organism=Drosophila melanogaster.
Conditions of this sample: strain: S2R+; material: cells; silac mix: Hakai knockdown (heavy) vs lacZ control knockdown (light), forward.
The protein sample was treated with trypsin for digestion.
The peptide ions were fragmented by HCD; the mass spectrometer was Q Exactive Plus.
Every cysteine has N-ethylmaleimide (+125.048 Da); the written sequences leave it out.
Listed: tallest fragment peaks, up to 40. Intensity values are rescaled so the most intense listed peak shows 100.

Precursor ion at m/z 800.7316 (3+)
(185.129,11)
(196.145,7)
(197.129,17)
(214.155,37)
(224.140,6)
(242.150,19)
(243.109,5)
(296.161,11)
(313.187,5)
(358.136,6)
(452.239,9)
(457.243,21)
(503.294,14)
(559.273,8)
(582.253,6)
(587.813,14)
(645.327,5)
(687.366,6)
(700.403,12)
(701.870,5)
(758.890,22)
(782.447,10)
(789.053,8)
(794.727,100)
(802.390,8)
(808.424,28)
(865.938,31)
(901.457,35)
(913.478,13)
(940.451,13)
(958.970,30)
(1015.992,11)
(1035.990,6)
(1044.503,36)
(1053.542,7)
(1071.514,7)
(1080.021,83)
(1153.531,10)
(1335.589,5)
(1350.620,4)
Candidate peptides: {"QIAGNDADVNLDALRESDLQSR": "99%"}
Mods: none | Chemical formula: C97H162N32O39 | Observed mass: 2399.173 Da
Fragment ions: 503.294 (y4); 587.813 (y10++); 645.327 (y11++ +D); 701.870 (y12++ +L); 758.890 (y13++ +N); 808.424 (y14++ +V); 865.938 (y15++ +D); 901.457 (y16++ +A); 958.970 (y17++ +D); 1015.992 (y18++ +N); 1044.503 (y19++ +G); 1080.021 (y20++ +A); 242.150 (b2 +QI); 313.187 (b3 +A); 1035.990 (y19-NH3++); 1071.514 (y20-NH3++); 224.140 (b2-H2O); 296.161 (b3-NH3); 582.253 (b6-NH3); 940.451 (b18-H2O++); 214.155 (a2); 794.727 (prec-H2O+++); 185.129 (IA internal); 243.109 (AGN internal); 358.136 (AGND internal)